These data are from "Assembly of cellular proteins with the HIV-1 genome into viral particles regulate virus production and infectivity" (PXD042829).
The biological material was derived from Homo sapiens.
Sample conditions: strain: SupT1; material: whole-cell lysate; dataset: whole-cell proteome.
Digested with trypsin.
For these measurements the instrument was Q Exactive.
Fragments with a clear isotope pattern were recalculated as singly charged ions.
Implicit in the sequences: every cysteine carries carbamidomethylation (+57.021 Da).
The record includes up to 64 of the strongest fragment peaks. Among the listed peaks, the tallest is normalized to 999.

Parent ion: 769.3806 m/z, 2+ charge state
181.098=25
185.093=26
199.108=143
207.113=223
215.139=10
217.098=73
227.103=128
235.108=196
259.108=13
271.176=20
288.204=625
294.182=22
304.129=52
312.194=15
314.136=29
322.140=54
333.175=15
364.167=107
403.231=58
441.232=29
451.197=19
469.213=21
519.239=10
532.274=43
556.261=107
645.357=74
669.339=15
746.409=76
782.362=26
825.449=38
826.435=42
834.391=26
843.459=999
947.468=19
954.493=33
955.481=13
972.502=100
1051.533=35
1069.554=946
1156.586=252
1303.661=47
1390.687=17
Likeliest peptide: FSFSPEPTLEDIR
Chance of being right: 99%
Formula: C70H104N16O23; Error: +0.4 ppm; Share of listed intensity explained: 97%; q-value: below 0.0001
Fragment matches: 843.459 -> y7; 1069.554 -> y9; 288.204 -> y2; 1156.586 -> y10; 207.113 -> a2; 235.108 -> b2; 199.108 -> PT internal; 227.103 -> PE internal; 556.261 -> PTLED internal; 364.167 -> b3-H2O; 972.502 -> y8; 746.409 -> y6; 645.357 -> y5; 217.098 -> b2-H2O; 403.231 -> y3; 322.140 -> SFS internal; 304.129 -> SFS-H2O internal; 1303.661 -> y11; 532.274 -> y4; 826.435 -> y7-NH3; 825.449 -> y7-H2O; 954.493 -> y8-H2O; 441.232 -> EPTL internal; 314.136 -> SPE internal; 185.093 -> SP internal; 181.098 -> PT-H2O internal; 294.182 -> PTL-H2O internal; 469.213 -> b4; 271.176 -> y2-NH3; 451.197 -> b4-H2O; 1390.687 -> y12; 312.194 -> PTL internal; 955.481 -> y8-NH3; 215.139 -> TL internal